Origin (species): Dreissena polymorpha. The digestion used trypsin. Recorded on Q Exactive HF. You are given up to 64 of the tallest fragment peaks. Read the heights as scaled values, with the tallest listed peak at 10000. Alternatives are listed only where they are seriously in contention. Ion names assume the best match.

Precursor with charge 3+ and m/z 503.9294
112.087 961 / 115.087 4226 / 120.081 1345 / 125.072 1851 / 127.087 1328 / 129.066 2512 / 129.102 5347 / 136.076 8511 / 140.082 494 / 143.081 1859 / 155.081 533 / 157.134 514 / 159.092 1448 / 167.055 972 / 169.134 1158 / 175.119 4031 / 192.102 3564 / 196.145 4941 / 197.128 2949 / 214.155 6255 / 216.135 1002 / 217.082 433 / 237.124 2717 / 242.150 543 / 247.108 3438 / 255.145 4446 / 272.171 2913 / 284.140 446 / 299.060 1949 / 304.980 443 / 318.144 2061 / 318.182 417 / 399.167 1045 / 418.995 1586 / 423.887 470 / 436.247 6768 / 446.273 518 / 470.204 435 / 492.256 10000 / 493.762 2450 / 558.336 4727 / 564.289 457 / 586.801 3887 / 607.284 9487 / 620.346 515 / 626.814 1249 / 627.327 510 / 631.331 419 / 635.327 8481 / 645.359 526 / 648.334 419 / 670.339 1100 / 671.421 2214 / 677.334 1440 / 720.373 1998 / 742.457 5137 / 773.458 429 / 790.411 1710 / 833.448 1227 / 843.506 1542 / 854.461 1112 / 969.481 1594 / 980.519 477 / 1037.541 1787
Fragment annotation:
m/z 112.087: immonium R-NH3
m/z 115.087: a2
m/z 120.081: immonium F
m/z 125.072: b2-H2O
m/z 136.076: immonium Y
m/z 143.081: b2
m/z 175.119: y1
m/z 237.124: b5(2+)
m/z 255.145: y2-NH3
m/z 272.171: y2
m/z 318.144: GYP internal
m/z 318.182: GFL internal
m/z 446.273: KGFL internal
m/z 492.256: y4
m/z 607.284: y5
m/z 720.373: y6
m/z 790.411: b8
m/z 833.448: y7
m/z 980.519: y8
m/z 1037.541: y9
Shortlist:
1) AADSKGFLIDGYPR: 99%
Elemental formula: C68H104N18O21
Monoisotopic mass: 1508.7623 Da
Mass error: +2.7 ppm
Backbone bonds with an ion: 9 of 13
Neutral mass: 1508.766 Da